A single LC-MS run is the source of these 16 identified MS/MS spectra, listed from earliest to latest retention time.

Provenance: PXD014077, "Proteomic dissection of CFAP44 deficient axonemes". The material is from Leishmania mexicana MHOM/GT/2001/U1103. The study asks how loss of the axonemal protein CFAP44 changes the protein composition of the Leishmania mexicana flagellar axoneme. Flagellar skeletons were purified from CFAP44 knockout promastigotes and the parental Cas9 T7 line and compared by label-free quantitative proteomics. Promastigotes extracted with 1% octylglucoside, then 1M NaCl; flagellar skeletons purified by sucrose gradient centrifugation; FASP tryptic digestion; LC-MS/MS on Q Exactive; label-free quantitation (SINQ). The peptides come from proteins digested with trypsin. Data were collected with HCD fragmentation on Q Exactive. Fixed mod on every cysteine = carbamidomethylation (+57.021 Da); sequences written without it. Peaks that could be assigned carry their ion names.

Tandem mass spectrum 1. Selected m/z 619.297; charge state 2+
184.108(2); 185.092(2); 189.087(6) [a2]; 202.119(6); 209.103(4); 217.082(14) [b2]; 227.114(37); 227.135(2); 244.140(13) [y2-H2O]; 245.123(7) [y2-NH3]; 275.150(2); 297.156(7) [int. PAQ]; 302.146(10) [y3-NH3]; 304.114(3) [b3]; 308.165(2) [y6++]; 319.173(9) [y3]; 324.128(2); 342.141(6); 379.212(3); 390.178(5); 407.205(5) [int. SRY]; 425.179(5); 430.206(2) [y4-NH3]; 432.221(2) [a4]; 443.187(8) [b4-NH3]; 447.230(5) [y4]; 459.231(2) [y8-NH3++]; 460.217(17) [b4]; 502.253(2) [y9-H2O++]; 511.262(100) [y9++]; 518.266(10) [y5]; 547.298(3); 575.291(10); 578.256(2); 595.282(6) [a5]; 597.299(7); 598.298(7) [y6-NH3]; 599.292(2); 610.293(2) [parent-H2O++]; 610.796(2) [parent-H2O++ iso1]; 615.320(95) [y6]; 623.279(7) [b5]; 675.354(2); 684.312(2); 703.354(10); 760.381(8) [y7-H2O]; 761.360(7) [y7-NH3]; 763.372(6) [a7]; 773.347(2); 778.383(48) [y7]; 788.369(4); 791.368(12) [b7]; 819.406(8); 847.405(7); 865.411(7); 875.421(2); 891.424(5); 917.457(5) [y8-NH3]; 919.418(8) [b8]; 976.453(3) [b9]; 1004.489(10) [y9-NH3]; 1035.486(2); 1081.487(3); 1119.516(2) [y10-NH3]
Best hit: TDSRYPAQGSR [0.99]
Molecular formula: C50H80N18O19
Calculated mass: 1236.5847 Da
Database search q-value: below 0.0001
Protein match: Flagellum targeting protein kharon1 (LMXM_36_5850, E9AU20)
Neutral mass: 1236.579 Da
Stretches of unproven order: T1-D2, S10-R11

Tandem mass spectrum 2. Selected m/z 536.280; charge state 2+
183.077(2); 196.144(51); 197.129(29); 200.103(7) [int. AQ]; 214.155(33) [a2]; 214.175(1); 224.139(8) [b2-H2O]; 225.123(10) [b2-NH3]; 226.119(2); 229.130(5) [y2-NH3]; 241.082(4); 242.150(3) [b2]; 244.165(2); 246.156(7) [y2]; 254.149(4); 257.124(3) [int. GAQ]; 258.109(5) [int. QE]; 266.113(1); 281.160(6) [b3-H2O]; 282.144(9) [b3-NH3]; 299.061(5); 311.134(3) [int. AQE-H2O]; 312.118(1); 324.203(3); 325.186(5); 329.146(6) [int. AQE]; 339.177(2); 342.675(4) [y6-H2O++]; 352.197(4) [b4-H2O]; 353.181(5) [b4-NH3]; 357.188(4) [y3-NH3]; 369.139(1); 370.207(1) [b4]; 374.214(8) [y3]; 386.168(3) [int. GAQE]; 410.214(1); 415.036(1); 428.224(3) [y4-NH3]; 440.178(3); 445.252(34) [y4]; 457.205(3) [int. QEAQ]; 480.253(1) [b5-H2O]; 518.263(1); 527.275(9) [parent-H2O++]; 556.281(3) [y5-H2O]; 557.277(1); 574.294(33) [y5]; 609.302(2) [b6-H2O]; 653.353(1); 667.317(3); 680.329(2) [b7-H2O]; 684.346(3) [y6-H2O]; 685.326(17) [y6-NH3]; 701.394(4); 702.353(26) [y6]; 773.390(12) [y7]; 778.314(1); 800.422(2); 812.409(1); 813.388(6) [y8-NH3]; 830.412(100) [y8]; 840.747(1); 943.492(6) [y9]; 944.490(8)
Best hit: QIGAQEAQAR [0.99]
Molecular formula: C43H74N16O16
Calculated mass: 1070.5469 Da
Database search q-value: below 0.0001
Protein match: PDZ domain-containing protein (LMXM_12_1120, E9AP12)
Neutral mass: 1070.545 Da
Stretches of unproven order: A9-R10

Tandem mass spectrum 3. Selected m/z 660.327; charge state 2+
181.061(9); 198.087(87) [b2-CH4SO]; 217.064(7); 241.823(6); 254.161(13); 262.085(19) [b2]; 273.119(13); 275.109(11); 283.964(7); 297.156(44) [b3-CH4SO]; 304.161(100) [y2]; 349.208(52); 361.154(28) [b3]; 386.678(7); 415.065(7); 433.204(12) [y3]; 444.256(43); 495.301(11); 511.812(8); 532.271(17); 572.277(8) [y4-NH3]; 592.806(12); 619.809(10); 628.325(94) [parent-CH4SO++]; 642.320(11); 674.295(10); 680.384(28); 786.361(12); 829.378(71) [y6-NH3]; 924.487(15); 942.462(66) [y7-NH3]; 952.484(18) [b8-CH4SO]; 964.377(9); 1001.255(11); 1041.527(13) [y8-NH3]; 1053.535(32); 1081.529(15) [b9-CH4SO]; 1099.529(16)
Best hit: M[+15.9949]NVIQEREER [0.90]
Molecular formula: C52H90N18O20S
Calculated mass: 1318.6299 Da
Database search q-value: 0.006
Neutral mass: 1318.639 Da
Stretches of unproven order: M1-N2, I4-R7, E9-R10

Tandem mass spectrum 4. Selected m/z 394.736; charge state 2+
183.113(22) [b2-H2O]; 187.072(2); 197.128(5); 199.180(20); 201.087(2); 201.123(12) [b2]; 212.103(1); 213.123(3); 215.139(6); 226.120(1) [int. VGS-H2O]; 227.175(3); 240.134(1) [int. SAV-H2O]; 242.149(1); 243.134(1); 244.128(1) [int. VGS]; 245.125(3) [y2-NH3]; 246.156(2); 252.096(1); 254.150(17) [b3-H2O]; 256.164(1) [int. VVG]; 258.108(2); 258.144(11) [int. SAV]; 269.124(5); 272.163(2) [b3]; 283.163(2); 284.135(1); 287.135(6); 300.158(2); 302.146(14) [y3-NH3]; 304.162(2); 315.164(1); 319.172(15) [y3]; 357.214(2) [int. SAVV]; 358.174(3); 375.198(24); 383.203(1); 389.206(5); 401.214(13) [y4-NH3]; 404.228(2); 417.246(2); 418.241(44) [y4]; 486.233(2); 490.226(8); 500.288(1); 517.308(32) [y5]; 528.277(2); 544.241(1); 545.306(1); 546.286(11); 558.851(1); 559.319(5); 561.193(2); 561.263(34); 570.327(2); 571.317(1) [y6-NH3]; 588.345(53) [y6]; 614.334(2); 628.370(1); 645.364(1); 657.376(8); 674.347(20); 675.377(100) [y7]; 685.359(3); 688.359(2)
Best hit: ISAVVGSR [0.99]
Molecular formula: C33H61N11O11
Calculated mass: 787.4552 Da
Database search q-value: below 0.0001
Protein match: Phosphodiesterase (LMXM_15_1481, E9AQE5)
Neutral mass: 787.457 Da
Stretches of unproven order: G6-R8

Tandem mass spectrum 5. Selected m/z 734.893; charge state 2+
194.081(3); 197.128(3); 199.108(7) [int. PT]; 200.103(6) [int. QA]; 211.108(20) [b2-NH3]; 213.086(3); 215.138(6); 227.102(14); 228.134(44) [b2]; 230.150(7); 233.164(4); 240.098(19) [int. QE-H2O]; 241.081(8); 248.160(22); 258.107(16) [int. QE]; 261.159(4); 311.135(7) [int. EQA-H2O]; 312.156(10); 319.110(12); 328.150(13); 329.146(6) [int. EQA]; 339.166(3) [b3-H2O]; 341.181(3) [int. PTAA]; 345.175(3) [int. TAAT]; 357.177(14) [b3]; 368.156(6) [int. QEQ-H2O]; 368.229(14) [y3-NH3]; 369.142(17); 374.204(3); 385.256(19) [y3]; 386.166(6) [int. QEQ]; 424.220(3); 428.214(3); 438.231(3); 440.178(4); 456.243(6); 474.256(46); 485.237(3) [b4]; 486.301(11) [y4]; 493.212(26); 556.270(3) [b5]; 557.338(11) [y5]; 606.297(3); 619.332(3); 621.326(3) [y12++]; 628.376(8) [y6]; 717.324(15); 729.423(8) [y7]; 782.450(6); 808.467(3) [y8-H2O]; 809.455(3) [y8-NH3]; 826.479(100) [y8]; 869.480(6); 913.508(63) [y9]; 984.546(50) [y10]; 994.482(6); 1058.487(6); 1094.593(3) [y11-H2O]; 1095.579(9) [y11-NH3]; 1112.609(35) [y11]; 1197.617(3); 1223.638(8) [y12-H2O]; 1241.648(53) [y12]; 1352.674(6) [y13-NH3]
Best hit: VQEQASPTAATPLR [0.99]
Molecular formula: C62H105N19O22
Calculated mass: 1467.7682 Da
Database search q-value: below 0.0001
Protein match: Uncharacterized protein (LMXM_29_2390, E9B112)
Neutral mass: 1467.771 Da
Stretches of unproven order: V1-Q2, P12-R14

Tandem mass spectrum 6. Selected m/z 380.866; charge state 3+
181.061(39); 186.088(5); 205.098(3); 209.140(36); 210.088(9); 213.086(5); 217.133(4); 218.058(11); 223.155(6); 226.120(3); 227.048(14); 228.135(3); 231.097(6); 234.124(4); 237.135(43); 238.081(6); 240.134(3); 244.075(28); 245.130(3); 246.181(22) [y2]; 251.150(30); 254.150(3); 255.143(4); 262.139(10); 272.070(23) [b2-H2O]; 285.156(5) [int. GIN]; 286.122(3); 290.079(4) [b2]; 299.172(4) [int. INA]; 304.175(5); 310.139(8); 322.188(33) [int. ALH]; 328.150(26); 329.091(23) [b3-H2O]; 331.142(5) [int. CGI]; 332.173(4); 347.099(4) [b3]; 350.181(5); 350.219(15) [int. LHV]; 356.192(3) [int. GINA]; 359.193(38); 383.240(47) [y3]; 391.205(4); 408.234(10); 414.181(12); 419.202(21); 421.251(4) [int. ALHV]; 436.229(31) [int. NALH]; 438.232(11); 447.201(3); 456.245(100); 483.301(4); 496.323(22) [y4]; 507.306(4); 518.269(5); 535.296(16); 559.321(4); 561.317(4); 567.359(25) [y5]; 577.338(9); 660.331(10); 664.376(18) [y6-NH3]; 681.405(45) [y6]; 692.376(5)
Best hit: ECGINALHVK [0.99]
Molecular formula: C48H81N15O15S
Calculated mass: 1139.5757 Da
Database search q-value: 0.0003
Protein match: 40S ribosomal protein S14 (LMXM_28_0960, E9AZR2)
Neutral mass: 1139.576 Da
Stretches of unproven order: E1-C2, V9-K10

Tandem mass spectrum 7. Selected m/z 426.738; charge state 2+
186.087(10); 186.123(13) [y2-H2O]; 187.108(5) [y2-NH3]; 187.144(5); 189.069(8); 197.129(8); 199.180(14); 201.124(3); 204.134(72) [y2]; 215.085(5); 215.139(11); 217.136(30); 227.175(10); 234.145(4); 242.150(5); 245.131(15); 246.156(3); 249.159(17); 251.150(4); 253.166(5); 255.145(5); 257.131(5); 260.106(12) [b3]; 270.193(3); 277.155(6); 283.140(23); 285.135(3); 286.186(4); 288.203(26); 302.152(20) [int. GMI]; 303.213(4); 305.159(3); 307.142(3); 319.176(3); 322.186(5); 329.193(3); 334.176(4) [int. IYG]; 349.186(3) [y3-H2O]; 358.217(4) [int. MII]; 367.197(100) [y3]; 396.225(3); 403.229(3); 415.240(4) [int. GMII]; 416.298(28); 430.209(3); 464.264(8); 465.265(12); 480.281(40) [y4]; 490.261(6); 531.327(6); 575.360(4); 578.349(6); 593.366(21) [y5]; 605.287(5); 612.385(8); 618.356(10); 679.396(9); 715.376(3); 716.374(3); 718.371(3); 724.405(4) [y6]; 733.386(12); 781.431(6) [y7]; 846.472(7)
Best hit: AGMIIYGK [0.99]
Molecular formula: C39H65N9O10S
Calculated mass: 851.4575 Da
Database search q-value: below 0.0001
Protein match: Leucine rich repeat protein (LMXM_28_1990, E9B018)
Neutral mass: 851.461 Da
Stretches of unproven order: G7-K8

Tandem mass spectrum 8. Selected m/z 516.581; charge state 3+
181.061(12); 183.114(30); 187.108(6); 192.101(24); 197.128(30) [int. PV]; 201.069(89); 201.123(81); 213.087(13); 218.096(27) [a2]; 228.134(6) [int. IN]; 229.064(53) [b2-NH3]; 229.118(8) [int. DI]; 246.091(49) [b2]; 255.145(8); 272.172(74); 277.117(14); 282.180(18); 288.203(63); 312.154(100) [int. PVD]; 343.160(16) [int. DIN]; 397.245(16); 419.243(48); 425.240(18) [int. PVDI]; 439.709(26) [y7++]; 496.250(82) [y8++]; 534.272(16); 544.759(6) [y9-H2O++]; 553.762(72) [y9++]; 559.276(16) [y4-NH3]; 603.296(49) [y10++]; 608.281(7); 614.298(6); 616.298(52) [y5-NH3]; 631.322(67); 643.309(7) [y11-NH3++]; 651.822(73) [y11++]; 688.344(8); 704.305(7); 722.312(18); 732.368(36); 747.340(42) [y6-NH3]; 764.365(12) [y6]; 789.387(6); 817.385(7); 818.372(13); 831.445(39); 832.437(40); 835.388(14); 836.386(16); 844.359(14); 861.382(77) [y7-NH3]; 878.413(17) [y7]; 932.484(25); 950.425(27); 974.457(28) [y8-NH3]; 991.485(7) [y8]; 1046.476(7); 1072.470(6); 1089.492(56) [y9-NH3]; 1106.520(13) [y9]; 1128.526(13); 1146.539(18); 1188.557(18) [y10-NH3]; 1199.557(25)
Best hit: MNPVDINMGNMRR [0.99]
Molecular formula: C61H106N22O19S3
Calculated mass: 1546.7167 Da
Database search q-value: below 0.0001
Protein match: Cilia- and flagella-associated protein 52 (LMXM_28_1110, E9AZS9)
Neutral mass: 1546.721 Da
Stretches of unproven order: M1-N2, M8-R13
Probable second peptide in the scan: VTVTPDIMR (2+, m/z 516.28): b2 201.12, y3 419.24, y4 534.27, y5 631.32, y6 732.37, y8 932.48

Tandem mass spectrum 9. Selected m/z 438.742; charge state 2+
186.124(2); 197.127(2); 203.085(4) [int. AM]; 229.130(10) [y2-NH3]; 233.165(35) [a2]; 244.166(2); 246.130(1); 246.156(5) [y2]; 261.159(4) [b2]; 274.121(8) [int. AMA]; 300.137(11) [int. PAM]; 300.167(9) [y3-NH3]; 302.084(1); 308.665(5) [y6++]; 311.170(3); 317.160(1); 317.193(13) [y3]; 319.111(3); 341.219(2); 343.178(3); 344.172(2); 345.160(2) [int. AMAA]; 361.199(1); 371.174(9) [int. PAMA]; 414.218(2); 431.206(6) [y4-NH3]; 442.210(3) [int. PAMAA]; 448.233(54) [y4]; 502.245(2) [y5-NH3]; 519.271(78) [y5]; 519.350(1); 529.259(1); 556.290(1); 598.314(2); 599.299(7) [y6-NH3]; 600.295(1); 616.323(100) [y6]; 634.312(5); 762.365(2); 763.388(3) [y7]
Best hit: LFPAMAAR [0.99]
Molecular formula: C40H65N11O9S
Calculated mass: 875.4687 Da
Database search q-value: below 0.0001
Protein match: Leucine-rich repeat protein (LMXM_09_0530, E9AMQ4)
Neutral mass: 875.469 Da
Stretches of unproven order: A7-R8

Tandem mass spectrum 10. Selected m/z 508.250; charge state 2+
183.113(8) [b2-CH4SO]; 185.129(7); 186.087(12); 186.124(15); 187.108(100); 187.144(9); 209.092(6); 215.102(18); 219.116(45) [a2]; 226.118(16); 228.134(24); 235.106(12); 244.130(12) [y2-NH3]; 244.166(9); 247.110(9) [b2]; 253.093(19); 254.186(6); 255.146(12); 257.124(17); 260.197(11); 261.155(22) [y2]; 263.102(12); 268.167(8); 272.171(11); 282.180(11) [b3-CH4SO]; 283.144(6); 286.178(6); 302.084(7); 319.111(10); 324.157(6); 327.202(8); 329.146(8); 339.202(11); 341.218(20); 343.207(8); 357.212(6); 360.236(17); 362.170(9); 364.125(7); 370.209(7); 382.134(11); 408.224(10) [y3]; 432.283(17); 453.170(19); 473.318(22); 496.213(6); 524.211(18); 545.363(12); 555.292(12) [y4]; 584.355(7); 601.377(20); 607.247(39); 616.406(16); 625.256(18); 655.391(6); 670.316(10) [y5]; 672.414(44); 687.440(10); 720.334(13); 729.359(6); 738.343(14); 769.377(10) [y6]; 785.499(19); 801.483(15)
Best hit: M[+15.9949]VVDFFNK [0.90]
Molecular formula: C47H70N10O13S
Calculated mass: 1014.4845 Da
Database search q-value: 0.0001
Protein match: EF-hand domain-containing protein (LMXM_24_1560, E9AX01)
Neutral mass: 1014.485 Da
Stretches of unproven order: M1-V2, N7-K8

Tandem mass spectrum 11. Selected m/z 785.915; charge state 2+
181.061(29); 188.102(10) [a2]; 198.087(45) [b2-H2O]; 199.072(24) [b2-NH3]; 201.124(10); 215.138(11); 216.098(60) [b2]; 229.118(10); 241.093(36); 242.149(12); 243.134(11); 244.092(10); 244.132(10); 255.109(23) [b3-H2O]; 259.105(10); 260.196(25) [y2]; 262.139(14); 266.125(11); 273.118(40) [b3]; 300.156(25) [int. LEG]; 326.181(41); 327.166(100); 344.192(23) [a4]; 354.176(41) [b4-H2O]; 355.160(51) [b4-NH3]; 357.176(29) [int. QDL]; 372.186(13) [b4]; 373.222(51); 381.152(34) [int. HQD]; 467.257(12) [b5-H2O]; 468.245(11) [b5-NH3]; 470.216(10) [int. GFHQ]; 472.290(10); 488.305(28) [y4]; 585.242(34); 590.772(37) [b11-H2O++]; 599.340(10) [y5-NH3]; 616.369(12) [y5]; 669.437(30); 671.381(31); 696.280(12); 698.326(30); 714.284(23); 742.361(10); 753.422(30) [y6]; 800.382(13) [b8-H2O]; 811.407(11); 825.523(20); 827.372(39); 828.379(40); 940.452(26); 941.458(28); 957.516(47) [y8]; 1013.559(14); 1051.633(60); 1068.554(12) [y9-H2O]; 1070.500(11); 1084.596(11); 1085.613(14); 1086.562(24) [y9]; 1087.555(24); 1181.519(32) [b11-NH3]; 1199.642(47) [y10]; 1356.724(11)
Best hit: QSGVLEGFHQDLIK [0.99]
Molecular formula: C70H111N19O22
Calculated mass: 1569.8151 Da
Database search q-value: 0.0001
Protein match: Dynein heavy chain (LMXM_13_1650, E9API9)
Neutral mass: 1569.815 Da
Stretches of unproven order: Q1-S2, G7-F8, D11-L12, I13-K14

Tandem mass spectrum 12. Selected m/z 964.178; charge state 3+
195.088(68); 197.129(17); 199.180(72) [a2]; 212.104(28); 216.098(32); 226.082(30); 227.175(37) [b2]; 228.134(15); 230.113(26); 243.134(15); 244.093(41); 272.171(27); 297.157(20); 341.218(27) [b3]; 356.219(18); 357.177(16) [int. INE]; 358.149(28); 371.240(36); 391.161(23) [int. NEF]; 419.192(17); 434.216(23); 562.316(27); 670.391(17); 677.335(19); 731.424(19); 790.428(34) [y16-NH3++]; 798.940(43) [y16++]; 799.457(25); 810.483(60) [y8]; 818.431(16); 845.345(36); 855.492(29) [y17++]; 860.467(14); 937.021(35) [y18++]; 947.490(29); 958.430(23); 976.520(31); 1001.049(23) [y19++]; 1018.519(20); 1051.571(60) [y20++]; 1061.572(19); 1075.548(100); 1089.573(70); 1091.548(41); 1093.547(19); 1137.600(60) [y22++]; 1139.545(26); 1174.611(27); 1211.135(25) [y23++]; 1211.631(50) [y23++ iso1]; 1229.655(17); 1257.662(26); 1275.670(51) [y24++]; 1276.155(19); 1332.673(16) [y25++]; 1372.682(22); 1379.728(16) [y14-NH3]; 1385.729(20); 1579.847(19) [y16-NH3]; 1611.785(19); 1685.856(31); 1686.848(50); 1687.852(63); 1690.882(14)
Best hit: LINEFGDTQYISLSGQGTRPPVALSAR [0.90]
Molecular formula: C127H204N36O41
Calculated mass: 2889.4985 Da
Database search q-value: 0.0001
Protein match: CFAP74 third Ig-like domain-containing protein (LMXM_18_0570, E9ARJ4)
Neutral mass: 2889.512 Da
Stretches of unproven order: G6-D7, S12-R19, P20-R27

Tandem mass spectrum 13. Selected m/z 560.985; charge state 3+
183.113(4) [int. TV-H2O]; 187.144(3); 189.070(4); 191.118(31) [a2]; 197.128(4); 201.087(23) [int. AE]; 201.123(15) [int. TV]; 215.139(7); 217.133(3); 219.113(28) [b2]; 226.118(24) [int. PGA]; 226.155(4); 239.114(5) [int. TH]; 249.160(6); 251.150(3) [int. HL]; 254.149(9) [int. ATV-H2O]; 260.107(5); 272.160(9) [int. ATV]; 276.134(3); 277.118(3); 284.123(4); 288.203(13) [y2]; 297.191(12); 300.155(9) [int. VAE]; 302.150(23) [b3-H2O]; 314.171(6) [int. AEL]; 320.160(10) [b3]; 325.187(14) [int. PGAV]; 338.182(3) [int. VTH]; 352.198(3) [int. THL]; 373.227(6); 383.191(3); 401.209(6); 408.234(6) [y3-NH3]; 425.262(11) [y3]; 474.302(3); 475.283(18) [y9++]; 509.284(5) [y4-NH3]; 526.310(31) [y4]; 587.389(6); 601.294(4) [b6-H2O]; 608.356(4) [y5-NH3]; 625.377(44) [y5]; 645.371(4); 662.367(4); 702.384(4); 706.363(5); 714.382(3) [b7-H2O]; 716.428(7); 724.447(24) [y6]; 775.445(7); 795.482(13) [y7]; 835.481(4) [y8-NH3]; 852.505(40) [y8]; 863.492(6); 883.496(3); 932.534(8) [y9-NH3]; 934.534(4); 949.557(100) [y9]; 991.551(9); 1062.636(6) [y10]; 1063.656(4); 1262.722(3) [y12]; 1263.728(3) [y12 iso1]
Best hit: FATVAELPGAVVTHLR [0.99]
Molecular formula: C77H125N21O21
Calculated mass: 1679.9359 Da
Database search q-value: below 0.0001
Protein match: Uncharacterized protein (LMXM_29_2390, E9B112)
Neutral mass: 1679.933 Da
Stretches of unproven order: F1-A2, A5-E6, L15-R16

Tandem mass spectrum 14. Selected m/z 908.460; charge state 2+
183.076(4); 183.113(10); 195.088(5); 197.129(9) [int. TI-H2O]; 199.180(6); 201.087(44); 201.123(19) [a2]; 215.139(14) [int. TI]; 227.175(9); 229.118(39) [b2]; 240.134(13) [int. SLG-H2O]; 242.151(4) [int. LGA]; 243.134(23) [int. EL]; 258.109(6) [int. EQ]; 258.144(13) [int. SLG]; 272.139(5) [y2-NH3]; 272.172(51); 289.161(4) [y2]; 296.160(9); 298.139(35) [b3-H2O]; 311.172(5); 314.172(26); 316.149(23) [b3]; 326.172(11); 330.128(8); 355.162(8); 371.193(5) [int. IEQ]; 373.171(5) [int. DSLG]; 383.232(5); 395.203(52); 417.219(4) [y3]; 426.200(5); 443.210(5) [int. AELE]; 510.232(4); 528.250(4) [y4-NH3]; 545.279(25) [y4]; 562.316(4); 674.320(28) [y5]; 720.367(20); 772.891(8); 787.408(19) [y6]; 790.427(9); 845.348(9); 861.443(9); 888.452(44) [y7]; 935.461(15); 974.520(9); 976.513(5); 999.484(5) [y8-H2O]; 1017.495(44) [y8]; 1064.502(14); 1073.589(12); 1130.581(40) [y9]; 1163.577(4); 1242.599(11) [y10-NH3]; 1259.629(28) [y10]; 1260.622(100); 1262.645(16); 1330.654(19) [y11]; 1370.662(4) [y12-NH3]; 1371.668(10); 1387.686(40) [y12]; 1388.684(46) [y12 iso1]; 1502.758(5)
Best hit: LDSLGAELETIEQQNR [0.99]
Molecular formula: C75H126N22O30
Calculated mass: 1814.9010 Da
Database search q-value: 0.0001
Protein match: Uncharacterized protein (LMXM_34_3720, E9B6Q0)
Neutral mass: 1814.905 Da
Stretches of unproven order: L1-D2, N15-R16
Probable second peptide in the scan: EALLEPVETNPLDYGR (2+, m/z 908.46): b2 201.09, b3 314.17, y3 395.20, y4 510.23, y6 720.37, y8 935.46, y9 1064.50, y11 1260.62

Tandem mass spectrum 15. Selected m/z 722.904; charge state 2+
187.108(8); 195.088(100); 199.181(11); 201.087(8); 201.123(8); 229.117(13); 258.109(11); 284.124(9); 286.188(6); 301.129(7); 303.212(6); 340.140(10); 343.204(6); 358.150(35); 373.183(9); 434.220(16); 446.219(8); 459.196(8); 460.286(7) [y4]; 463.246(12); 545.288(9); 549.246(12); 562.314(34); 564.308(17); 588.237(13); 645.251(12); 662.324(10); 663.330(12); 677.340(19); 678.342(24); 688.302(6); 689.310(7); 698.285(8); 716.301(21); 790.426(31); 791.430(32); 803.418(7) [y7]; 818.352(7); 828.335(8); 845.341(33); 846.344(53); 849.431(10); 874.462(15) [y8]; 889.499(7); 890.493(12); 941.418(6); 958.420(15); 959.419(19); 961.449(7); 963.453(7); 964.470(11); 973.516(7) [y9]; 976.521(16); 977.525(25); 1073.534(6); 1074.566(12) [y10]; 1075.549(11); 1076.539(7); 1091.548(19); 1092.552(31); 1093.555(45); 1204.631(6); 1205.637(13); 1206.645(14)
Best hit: AVSLTVADIDTLAR [0.90]
Molecular formula: C62H109N17O22
Calculated mass: 1443.7933 Da
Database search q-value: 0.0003
Protein match: NUP-1 protein (LMXM_31_3850, E9B3G3)
Neutral mass: 1443.793 Da
Stretches of unproven order: A1-L4, D8-D10, T11-R14
Probable second peptide in the scan: GHYTEGAELIDSVLDVCRK (3+, m/z 721.36): b2 195.09, y2 303.21, b3 358.15, b4 459.20, b5 588.24, b9 958.42, y8 976.52, y9 1091.55, y10 1204.63

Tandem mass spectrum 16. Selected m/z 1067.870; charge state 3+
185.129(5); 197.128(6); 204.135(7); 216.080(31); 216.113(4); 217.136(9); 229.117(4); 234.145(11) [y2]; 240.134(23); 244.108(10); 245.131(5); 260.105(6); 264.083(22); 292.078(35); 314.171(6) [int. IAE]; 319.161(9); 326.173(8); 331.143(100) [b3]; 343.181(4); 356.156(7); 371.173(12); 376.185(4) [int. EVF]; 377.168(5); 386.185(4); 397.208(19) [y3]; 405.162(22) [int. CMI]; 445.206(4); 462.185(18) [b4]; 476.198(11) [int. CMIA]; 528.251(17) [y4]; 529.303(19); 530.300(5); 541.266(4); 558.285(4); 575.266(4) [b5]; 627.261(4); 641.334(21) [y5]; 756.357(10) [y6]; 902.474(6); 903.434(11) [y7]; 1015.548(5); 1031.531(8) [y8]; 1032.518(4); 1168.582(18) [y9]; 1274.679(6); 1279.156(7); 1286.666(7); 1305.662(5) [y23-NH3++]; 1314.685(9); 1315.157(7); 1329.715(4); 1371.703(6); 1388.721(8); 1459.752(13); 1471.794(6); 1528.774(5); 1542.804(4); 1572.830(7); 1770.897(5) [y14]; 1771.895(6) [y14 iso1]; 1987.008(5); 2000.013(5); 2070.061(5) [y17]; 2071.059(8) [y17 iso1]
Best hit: AVCMIANSTAIAEVFARIDHKFDLMYSK [0.90]
Molecular formula: C142H225N37O41S3
Calculated mass: 3200.5821 Da
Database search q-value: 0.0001
Neutral mass: 3200.588 Da
Stretches of unproven order: A1-C3, A6-I11, A12-V14, F15-D19, S27-K28